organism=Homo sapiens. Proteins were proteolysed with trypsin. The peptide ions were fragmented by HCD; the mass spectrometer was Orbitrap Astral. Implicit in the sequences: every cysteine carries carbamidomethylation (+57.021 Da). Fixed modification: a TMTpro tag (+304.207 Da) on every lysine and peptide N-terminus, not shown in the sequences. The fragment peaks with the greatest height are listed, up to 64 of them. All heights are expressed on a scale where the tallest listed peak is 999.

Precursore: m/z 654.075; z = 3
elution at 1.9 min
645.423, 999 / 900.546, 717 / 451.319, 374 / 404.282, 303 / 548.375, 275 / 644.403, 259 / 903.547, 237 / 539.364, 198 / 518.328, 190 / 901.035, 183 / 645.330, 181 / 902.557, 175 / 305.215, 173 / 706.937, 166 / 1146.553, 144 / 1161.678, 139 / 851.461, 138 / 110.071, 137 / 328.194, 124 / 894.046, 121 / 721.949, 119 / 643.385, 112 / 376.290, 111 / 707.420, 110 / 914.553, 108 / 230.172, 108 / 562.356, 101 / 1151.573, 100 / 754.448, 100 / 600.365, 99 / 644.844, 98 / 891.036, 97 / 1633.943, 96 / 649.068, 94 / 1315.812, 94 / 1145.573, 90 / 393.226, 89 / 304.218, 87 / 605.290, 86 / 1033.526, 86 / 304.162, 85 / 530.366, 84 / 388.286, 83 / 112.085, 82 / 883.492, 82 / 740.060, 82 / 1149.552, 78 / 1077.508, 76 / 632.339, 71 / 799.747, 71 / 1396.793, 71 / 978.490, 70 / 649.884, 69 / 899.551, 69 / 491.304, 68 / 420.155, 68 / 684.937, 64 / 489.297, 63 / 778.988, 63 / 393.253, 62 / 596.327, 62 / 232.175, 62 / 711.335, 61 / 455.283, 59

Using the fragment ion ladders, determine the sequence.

The precursor appears at m/z 654.075 with charge 3+; its neutral mass is 1959.203 Da.

y ladder, starting at 19.018 for water plus a proton, read from the C-terminus:
y1 451.319: +432.301 = K(+304.21)
y2 548.375: +97.056 = P
y3 645.423: +97.048 = P
MH+ minus the last y ion: 1314.79 = a gap of unknown composition

b series, reading in from the N-terminus, initial value a proton (1.007):
b1 404.282: +403.275 = V with the terminal +304.21
b2 518.328: +114.046 = N
b4 754.448: +236.120 = perhaps H + V (order unknown)
b5 883.492: +129.044 = E
b6 1315.812: +432.320 = K(+304.21)
What is left from the last b ion to MH+ less water: 626.39 = a gap of unknown composition

These steps get as far as VN[236.120]EKPPK, leaving the gaps open.

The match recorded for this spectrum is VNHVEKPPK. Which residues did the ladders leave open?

236.120: HV, 236.127 by calculation
Its calculated mass is 1959.209 Da, and the precursor gives 1959.203.

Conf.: firm, 99%
Annotated peaks: 110.071 immonium H | 305.215 cleaved tag | 328.194 b3++ | 376.290 a1 | 404.282 b1 | 451.319 y1 | 518.328 b2 | 539.364 y4++ | 548.375 y2 | 645.423 y3 | 649.884 b6-NH3++ | 706.937 b7++ | 721.949 y7++ | 754.448 b4 | 778.988 y8++ | 883.492 b5 | 1315.812 b6